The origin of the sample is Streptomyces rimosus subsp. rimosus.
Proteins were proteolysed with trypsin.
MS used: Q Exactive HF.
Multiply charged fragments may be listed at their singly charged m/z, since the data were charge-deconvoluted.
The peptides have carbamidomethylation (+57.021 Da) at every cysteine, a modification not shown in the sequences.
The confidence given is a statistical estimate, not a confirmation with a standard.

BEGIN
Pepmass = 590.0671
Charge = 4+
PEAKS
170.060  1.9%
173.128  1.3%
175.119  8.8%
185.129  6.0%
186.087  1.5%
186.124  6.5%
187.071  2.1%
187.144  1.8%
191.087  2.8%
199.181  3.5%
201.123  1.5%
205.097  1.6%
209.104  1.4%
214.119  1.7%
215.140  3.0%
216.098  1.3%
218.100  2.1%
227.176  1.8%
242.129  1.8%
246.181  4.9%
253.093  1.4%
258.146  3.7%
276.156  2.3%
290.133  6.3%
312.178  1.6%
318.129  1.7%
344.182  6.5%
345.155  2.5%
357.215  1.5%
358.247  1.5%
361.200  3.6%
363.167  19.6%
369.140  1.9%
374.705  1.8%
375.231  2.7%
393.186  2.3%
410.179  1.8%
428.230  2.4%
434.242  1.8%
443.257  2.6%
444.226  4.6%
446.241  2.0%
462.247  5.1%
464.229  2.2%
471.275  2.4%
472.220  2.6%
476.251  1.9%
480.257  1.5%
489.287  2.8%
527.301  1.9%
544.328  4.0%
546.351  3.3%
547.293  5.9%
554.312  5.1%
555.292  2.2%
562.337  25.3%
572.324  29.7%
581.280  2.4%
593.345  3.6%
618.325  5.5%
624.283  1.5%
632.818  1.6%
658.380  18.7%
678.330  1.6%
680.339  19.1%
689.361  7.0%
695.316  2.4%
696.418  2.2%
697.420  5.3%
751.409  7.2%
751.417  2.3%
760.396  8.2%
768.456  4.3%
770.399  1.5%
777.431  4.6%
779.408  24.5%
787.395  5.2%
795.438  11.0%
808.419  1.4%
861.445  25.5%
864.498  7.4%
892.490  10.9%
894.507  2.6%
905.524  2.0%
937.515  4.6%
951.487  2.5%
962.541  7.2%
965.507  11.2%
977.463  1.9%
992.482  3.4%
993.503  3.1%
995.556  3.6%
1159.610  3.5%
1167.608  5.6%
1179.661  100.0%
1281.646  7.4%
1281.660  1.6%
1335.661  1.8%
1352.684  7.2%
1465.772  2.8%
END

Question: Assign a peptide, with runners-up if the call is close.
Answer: DAIKHDVILANGDTVHPVSVEK
How sure: confident
Runners-up: -

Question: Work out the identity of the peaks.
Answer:
- y2, 276.156
- y6, 658.380
- y7, 795.438
- y8, 894.507
- y9, 995.556
- y11, 1167.608
- y12, 1281.646
- y13, 1352.684
- y14, 1465.772
- y18²⁺, 965.507
- b2, 187.071
- b6, 680.339
- b7, 779.408
- b8, 892.490
- y2-H2O, 258.146
- y3-H2O, 357.215
- y7-H2O, 777.431
- y12-NH3²⁺, 632.818
- y13-NH3, 1335.661
- a7, 751.409
- a8, 864.498
- KHDV internal, 480.257

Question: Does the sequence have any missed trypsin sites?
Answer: Yes: after K4 (1 in all).

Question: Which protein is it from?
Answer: Bifunctional IPC transferase and DIPP synthase (spsI2, A0ABY3YVY7), residues 98 to 119.

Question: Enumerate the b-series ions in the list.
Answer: b2, b6, b7 and b8.